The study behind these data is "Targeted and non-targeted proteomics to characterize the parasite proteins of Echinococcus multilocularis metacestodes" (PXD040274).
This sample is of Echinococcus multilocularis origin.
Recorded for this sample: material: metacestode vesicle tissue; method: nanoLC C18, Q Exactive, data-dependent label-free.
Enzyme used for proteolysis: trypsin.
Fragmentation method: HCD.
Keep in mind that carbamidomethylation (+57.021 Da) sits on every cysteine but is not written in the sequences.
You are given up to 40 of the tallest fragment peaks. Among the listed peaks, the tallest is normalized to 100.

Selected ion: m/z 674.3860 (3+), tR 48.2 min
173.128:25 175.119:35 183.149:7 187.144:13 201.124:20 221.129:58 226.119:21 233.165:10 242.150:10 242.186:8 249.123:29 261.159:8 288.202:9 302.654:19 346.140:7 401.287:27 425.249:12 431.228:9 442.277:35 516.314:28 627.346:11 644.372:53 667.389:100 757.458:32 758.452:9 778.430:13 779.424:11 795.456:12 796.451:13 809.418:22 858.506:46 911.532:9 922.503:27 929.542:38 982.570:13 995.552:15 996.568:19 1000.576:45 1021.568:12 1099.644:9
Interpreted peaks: {"y1": 175.119, "y2": 288.202, "y3": 401.287, "y4": 516.314, "y5": 644.372, "y6": 757.458, "y7": 858.506, "y8": 929.542, "y9": 1000.576, "y10": 1099.644, "b2": 242.186, "b6": 809.418, "b7": 922.503, "b8": 1021.568, "y5-NH3": 627.346, "y8-H2O": 911.532, "y9-H2O": 982.570, "int FL-CO": 233.165, "int IQ": 242.150, "int FL": 261.159}
Match: LKQEYFLVAATIQDIIR (low) or LKQEYFLVAATLQDIIR (low)
Measured neutral mass: 2020.136 Da